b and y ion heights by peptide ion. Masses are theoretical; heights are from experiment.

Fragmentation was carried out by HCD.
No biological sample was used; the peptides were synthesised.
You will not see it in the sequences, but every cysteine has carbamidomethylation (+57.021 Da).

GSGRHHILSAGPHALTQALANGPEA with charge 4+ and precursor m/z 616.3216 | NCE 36
m/z 145.061 I 0.053 = b2, m/z 316.150 I 0.390 = y3, m/z 316.654 I 0.196 = b6^2, m/z 358.183 I 0.050 = b4, m/z 373.196 I 0.387 = b7^2
m/z 429.738 I 0.183 = b8^2, m/z 436.562 I 0.164 = b13^3, m/z 460.241 I 0.244 = b14^3, m/z 473.254 I 0.049 = b9^2, m/z 495.242 I 0.139 = b5
m/z 497.936 I 0.109 = b15^3, m/z 508.773 I 0.040 = b10^2, m/z 531.618 I 0.227 = b16^3, m/z 537.284 I 0.308 = b11^2, m/z 574.305 I 0.464 = b17^3
m/z 585.810 I 0.052 = b12^2, m/z 597.984 I 0.299 = b18^3, m/z 632.301 I 0.150 = b6, m/z 654.339 I 0.355 = b13^2, m/z 659.357 I 0.036 = b20^3
m/z 689.858 I 0.355 = b14^2, m/z 702.368 I 0.042 = y21^3, m/z 716.379 I 0.067 = b22^3, m/z 745.385 I 0.091 = b7, m/z 746.400 I 0.303 = b15^2
m/z 773.409 I 0.038 = y23^3, m/z 796.924 I 0.154 = b16^2, m/z 858.469 I 0.094 = b8, m/z 860.953 I 0.681 = b17^2, m/z 896.472 I 1.000 = b18^2
m/z 953.014 I 0.112 = b19^2, m/z 988.532 I 0.109 = b20^2, m/z 1016.538 I 0.048 = b10, m/z 1073.560 I 0.084 = b11

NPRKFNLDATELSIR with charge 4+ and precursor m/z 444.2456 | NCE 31
m/z 175.119 I 0.336 = y1, m/z 188.121 I 0.020 = y3^2, m/z 244.663 I 0.047 = y4^2, m/z 288.203 I 0.183 = y2, m/z 329.179 I 0.018 = b8^3
m/z 368.204 I 0.027 = b3, m/z 375.235 I 1.000 = y3, m/z 435.751 I 0.106 = b7^2, m/z 488.319 I 0.486 = y4, m/z 493.264 I 0.210 = b8^2
m/z 496.299 I 0.020 = b4, m/z 528.783 I 0.115 = b9^2, m/z 579.307 I 0.086 = b10^2, m/z 617.362 I 0.129 = y5, m/z 643.367 I 0.027 = b5
m/z 643.828 I 0.098 = b11^2, m/z 700.370 I 0.015 = b12^2, m/z 757.410 I 0.030 = b6, m/z 870.494 I 0.015 = b7

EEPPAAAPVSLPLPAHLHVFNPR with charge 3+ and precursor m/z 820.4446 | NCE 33
m/z 175.119 I 0.089 = y1, m/z 259.092 I 0.309 = b2, m/z 272.172 I 0.187 = y2, m/z 356.145 I 0.050 = b3, m/z 385.209 I 0.049 = y6^2
m/z 386.215 I 0.085 = y3, m/z 441.751 I 0.028 = y7^2, m/z 510.280 I 0.243 = y8^2, m/z 524.235 I 0.022 = b5, m/z 533.283 I 0.233 = y4
m/z 545.799 I 0.026 = y9^2, m/z 594.325 I 0.950 = y10^2, m/z 632.352 I 0.240 = y5, m/z 650.867 I 0.040 = y11^2, m/z 666.309 I 0.161 = b7
m/z 699.394 I 0.735 = y12^2, m/z 755.936 I 0.094 = y13^2, m/z 769.410 I 0.718 = y6, m/z 799.452 I 0.187 = y14^2, m/z 848.986 I 0.040 = y15^2
m/z 882.494 I 0.314 = y7, m/z 897.512 I 1.000 = y16^2, m/z 933.031 I 0.196 = y17^2, m/z 968.549 I 0.117 = y18^2, m/z 1004.068 I 0.082 = y19^2
m/z 1019.553 I 0.168 = y8, m/z 1052.594 I 0.164 = y20^2, m/z 1090.590 I 0.078 = y9, m/z 1101.121 I 0.054 = y21^2, m/z 1187.643 I 0.680 = y10
m/z 1300.727 I 0.048 = y11, m/z 1397.780 I 0.720 = y12, m/z 1510.864 I 0.045 = y13, m/z 1597.896 I 0.056 = y14, m/z 1794.017 I 0.049 = y16

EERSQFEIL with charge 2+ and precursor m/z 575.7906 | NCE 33
m/z 132.102 I 0.119 = y1, m/z 245.186 I 0.127 = y2, m/z 259.092 I 0.008 = b2, m/z 315.646 I 0.015 = b5^2, m/z 389.180 I 0.025 = b6^2
m/z 415.194 I 0.022 = b3, m/z 453.701 I 0.022 = b7^2, m/z 502.226 I 0.016 = b4, m/z 630.284 I 0.157 = b5, m/z 777.353 I 0.225 = b6
m/z 892.489 I 0.008 = y7, m/z 906.395 I 1.000 = b7, m/z 1019.479 I 0.101 = b8

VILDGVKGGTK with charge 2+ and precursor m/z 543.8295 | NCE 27
m/z 147.113 I 0.117 = y1, m/z 213.160 I 0.425 = b2, m/z 248.160 I 0.022 = y2, m/z 326.244 I 0.036 = b3, m/z 362.203 I 0.036 = y4
m/z 381.211 I 0.021 = y8^2, m/z 437.753 I 0.494 = y9^2, m/z 441.271 I 0.029 = b4, m/z 490.298 I 0.055 = y5, m/z 494.295 I 0.253 = y10^2
m/z 589.367 I 0.028 = y6, m/z 597.361 I 0.021 = b6, m/z 646.388 I 0.192 = y7, m/z 761.415 I 0.412 = y8, m/z 874.499 I 1.000 = y9
m/z 940.546 I 0.108 = b10, m/z 987.583 I 0.069 = y10

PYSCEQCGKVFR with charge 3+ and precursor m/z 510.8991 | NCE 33
m/z 175.119 I 0.213 = y1, m/z 261.123 I 0.147 = b2, m/z 303.690 I 0.017 = y5^2, m/z 322.187 I 0.213 = y2, m/z 348.155 I 0.056 = b3
m/z 383.705 I 0.047 = y6^2, m/z 421.256 I 0.280 = y3, m/z 447.734 I 0.045 = y7^2, m/z 508.186 I 0.037 = b4, m/z 512.256 I 0.100 = y8^2
m/z 549.351 I 0.074 = y4, m/z 592.271 I 0.357 = y9^2, m/z 606.372 I 0.330 = y5, m/z 635.787 I 1.000 = y10^2, m/z 637.229 I 0.042 = b5
m/z 717.319 I 0.499 = y11^2, m/z 765.287 I 0.022 = b6, m/z 766.403 I 0.375 = y6, m/z 894.461 I 0.241 = y7, m/z 1023.504 I 0.192 = y8
m/z 1183.535 I 0.044 = y9, m/z 1270.567 I 0.021 = y10

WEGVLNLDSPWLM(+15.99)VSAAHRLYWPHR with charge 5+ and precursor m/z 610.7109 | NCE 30
m/z 175.119 I 0.157 = y1, m/z 205.119 I 0.156 = y3^2, m/z 316.129 I 0.174 = b2, m/z 373.151 I 0.151 = b3, m/z 409.231 I 0.099 = y3
m/z 472.219 I 0.272 = b4, m/z 498.269 I 0.099 = y12^3, m/z 547.281 I 0.092 = y13^3, m/z 582.812 I 0.123 = y8^2, m/z 584.975 I 0.076 = y14^3
m/z 585.303 I 0.256 = b5, m/z 595.310 I 0.099 = y4, m/z 618.331 I 0.135 = y9^2, m/z 647.002 I 0.111 = y15^3, m/z 653.849 I 0.287 = y10^2
m/z 679.353 I 1.000 = y16^3, m/z 697.365 I 0.606 = y11^2, m/z 699.346 I 0.322 = b6, m/z 708.363 I 0.352 = y17^3, m/z 746.900 I 0.480 = y12^2
m/z 812.430 I 0.062 = b7, m/z 820.417 I 0.452 = y13^2, m/z 876.959 I 0.344 = y14^2, m/z 969.999 I 0.197 = y15^2, m/z 1018.525 I 0.090 = y16^2

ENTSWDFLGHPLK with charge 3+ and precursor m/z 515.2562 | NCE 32
m/z 147.113 I 0.298 = y1, m/z 244.093 I 0.127 = b2, m/z 247.658 I 0.052 = y4^2, m/z 260.197 I 0.095 = y2, m/z 276.169 I 0.088 = y5^2
m/z 332.711 I 0.116 = y6^2, m/z 345.140 I 0.034 = b3, m/z 357.250 I 1.000 = y3, m/z 406.245 I 0.176 = y7^2, m/z 432.173 I 0.019 = b4
m/z 463.758 I 0.259 = y8^2, m/z 494.309 I 0.127 = y4, m/z 551.330 I 0.849 = y5, m/z 556.798 I 0.254 = y9^2, m/z 600.314 I 0.190 = y10^2
m/z 650.838 I 0.071 = y11^2, m/z 664.414 I 0.578 = y6, m/z 733.279 I 0.037 = b6, m/z 811.482 I 0.401 = y7, m/z 926.509 I 0.545 = y8
m/z 1112.589 I 0.081 = y9, m/z 1199.621 I 0.032 = y10

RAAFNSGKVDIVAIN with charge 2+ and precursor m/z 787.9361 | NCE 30
m/z 133.061 I 0.198 = y1, m/z 228.146 I 0.017 = b2, m/z 246.145 I 0.224 = y2, m/z 317.182 I 0.084 = y3, m/z 416.250 I 0.063 = y4
m/z 416.725 I 0.026 = b8^2, m/z 446.251 I 0.103 = b4, m/z 466.259 I 0.232 = b9^2, m/z 523.773 I 0.703 = b10^2, m/z 560.294 I 0.175 = b5
m/z 580.315 I 0.626 = b11^2, m/z 629.849 I 0.432 = b12^2, m/z 647.326 I 0.155 = b6, m/z 665.367 I 1.000 = b13^2, m/z 704.347 I 0.178 = b7
m/z 721.909 I 0.571 = b14^2, m/z 832.442 I 0.256 = b8, m/z 931.511 I 0.254 = b9, m/z 1046.538 I 0.311 = b10, m/z 1159.622 I 0.207 = b11
m/z 1258.690 I 0.204 = b12, m/z 1329.727 I 0.145 = b13

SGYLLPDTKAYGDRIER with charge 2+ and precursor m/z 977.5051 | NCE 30
m/z 175.119 I 0.366 = y1, m/z 304.162 I 0.021 = y2, m/z 308.124 I 0.485 = b3, m/z 417.246 I 0.071 = y3, m/z 421.208 I 0.344 = b4
m/z 534.292 I 0.114 = b5, m/z 554.299 I 0.020 = y9^2, m/z 573.347 I 0.269 = y4, m/z 604.823 I 1.000 = y10^2, m/z 631.345 I 0.009 = b6
m/z 688.374 I 0.010 = y5, m/z 710.863 I 0.430 = y12^2, m/z 745.395 I 0.015 = y6, m/z 746.372 I 0.021 = b7, m/z 767.405 I 0.134 = y13^2
m/z 823.947 I 0.052 = y14^2, m/z 847.420 I 0.012 = b8, m/z 890.449 I 0.041 = b16^2, m/z 905.478 I 0.041 = y15^2, m/z 908.458 I 0.026 = y7
m/z 933.989 I 0.021 = y16^2, m/z 979.496 I 0.028 = y8, m/z 1046.552 I 0.024 = b10, m/z 1107.591 I 0.011 = y9, m/z 1208.638 I 0.071 = y10
m/z 1209.615 I 0.033 = b11, m/z 1323.665 I 0.013 = y11, m/z 1381.663 I 0.078 = b13, m/z 1420.718 I 0.145 = y12, m/z 1533.802 I 0.015 = y13

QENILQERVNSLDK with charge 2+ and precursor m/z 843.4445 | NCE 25
m/z 147.113 I 0.620 = y1, m/z 258.108 I 0.396 = b2, m/z 262.140 I 0.828 = y2, m/z 372.151 I 0.334 = b3, m/z 375.224 I 0.248 = y3
m/z 462.256 I 0.280 = y4, m/z 485.235 I 0.313 = b4, m/z 576.299 I 0.272 = y5, m/z 598.320 I 0.159 = b5, m/z 656.336 I 0.121 = b11^2
m/z 657.872 I 0.091 = y11^2, m/z 675.367 I 0.155 = y6, m/z 714.894 I 1.000 = y12^2, m/z 726.378 I 0.104 = b6, m/z 770.392 I 0.960 = b13^2
m/z 779.415 I 0.320 = y13^2, m/z 831.468 I 0.383 = y7, m/z 855.421 I 0.103 = b7, m/z 960.511 I 0.292 = y8, m/z 1011.522 I 0.113 = b8
m/z 1088.569 I 0.517 = y9, m/z 1110.590 I 0.188 = b9, m/z 1201.654 I 0.903 = y10, m/z 1224.633 I 0.244 = b10, m/z 1311.665 I 0.182 = b11
m/z 1314.738 I 0.234 = y11, m/z 1424.749 I 0.464 = b12, m/z 1428.781 I 0.217 = y12, m/z 1539.776 I 0.537 = b13

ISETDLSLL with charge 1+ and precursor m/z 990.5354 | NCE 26
m/z 445.302 I 0.274 = y4, m/z 546.241 I 1.000 = b5, m/z 659.325 I 0.494 = b6, m/z 746.357 I 0.562 = b7, m/z 859.441 I 0.516 = b8